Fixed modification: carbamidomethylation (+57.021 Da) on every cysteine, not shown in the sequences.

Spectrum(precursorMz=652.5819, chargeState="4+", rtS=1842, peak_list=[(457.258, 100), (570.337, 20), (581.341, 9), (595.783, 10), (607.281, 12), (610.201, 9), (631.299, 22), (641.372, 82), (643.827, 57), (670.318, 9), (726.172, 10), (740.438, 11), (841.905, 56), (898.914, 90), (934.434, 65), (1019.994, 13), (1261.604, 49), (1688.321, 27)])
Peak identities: 457.26 = y5; 570.34 = y6; 607.28 = b6; 641.37 = y7; 740.44 = y8; 841.91 = b17(2+); 898.91 = b18(2+); 934.43 = b19(2+)
Assignment: GSSFLDPKGRGGSTGYDNAVALPAGGR [good]
Monoisotopic mass: 2606.2837 Da; Error: +5.7 ppm; Explained intensity: 67%; Cleavages seen: 7 of 26; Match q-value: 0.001; Observed mass: 2606.298 Da

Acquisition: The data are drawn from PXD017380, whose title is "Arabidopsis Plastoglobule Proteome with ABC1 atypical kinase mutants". Source organism: Arabidopsis thaliana. Sample conditions: strain: Col-0; time: 2.5 weeks growth; medium: soil, 16 hour photoperiod. Enzyme: trypsin. Instrument = Q Exactive.